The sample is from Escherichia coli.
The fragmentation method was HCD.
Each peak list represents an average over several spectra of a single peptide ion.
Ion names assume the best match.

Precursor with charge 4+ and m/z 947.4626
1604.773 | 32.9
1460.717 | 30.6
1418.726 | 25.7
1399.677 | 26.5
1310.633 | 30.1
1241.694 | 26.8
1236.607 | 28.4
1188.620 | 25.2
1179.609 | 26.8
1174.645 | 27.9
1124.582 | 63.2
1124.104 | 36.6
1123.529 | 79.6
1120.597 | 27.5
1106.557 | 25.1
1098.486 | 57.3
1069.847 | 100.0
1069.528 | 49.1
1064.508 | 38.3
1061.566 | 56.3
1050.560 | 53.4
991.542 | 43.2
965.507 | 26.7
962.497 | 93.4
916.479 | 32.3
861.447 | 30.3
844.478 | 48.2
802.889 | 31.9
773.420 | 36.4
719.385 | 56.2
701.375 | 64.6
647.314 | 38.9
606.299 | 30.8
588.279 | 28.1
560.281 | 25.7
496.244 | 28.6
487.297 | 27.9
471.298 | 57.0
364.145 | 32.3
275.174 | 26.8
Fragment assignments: y7 = 773.420, y18++ = 965.507, y9 = 991.542, y20++ = 1050.560, b9 = 1098.486, y10 = 1106.557, y21++ = 1124.104, y22-NH3++ = 1179.609, y25++ = 1418.726, y14 = 1460.717
Sequences that fit:
1. DDAEKYQTFWQQFGLVLKEGPAEDFANQEAIAK, fairly confident, 90%
Mods: none; Matched intensity: 22%; Residues whose order the peaks leave open: D1-T8, W10-Q12, G14-L15, V16-E19, G20-E23, F25-A26, N27-K33